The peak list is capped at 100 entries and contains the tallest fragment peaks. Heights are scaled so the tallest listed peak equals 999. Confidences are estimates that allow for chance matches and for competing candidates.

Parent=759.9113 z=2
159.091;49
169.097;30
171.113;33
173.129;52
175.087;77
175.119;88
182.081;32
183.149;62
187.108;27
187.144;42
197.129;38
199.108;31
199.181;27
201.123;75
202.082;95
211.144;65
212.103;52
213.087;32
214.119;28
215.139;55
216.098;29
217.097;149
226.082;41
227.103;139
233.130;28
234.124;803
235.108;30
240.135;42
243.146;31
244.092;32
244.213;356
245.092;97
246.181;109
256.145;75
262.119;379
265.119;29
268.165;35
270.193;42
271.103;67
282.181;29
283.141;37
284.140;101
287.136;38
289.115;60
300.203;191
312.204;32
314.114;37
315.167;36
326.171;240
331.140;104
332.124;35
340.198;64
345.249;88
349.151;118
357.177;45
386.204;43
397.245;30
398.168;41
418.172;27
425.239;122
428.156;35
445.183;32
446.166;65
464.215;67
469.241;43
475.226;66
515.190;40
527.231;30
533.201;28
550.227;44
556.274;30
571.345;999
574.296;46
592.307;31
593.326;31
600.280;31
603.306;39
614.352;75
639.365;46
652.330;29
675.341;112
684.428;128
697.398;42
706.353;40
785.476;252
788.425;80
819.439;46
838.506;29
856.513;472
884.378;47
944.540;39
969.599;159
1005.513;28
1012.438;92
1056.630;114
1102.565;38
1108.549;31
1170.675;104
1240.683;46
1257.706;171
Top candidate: NFSNSLATIPEVVK
Reliability: high
Close rivals: none in contention
Elemental formula: C68H111N17O22
Monoisotopic mass: 1517.8090 Da
Mass error: -0.6 ppm
Share of listed intensity explained: 65%
Bonds covered: 10 of 13
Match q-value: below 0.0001
Protein match: Variant sh3 domain containing protein (EHI_110690, C4LUB6)
Organism: Entamoeba histolytica
Peak labels: 571.345 [y5] | 234.124 [a2] | 856.513 [y8] | 262.119 [b2] | 785.476 [y7] | 326.171 [internal-PEV] | 1257.706 [y12] | 969.599 [y9] | 217.097 [internal-FS-H2O] | 227.103 [internal-PE] | 684.428 [y6] | 425.239 [internal-PEVV] | 349.151 [b3] | 1056.630 [y10] | 246.181 [y2] | 331.140 [b3-H2O] | 1170.675 [y11] | 245.092 [b2-NH3] | 202.082 [internal-SN] | 345.249 [y3] | 201.123 [internal-SL] | 271.103 [internal-SNS-H2O] | 211.144 [internal-IP] | 446.166 [b4-NH3] | 183.149 [internal-IP-CO] | 289.115 [internal-SNS] | 215.139 [internal-TI] | 173.129 [internal-SL-CO] | 1240.683 [y12-NH3] | 550.227 [b5] | 386.204 [internal-NSLA] | 187.144 [internal-TI-CO] | 197.129 [internal-TI-H2O] | 315.167 [internal-NSL] | 332.124 [b3-NH3] | 445.183 [b4-H2O] | 199.108 [internal-PE-CO] | 235.108 [internal-FS] | 838.506 [y8-H2O] | 533.201 [b5-NH3]

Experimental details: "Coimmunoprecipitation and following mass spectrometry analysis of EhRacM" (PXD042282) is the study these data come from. Origin (species): Entamoeba histolytica HM-1:IMSS. Sample details: strain: HM-1:IMSS; material: trophozoites; genotype: HA-EhRacM overexpression; treatment: DSP crosslinking; medium: BIS medium; extract: anti-HA co-immunoprecipitation eluate. Enzyme: trypsin. Acquisition was done on Orbitrap Fusion Lumos.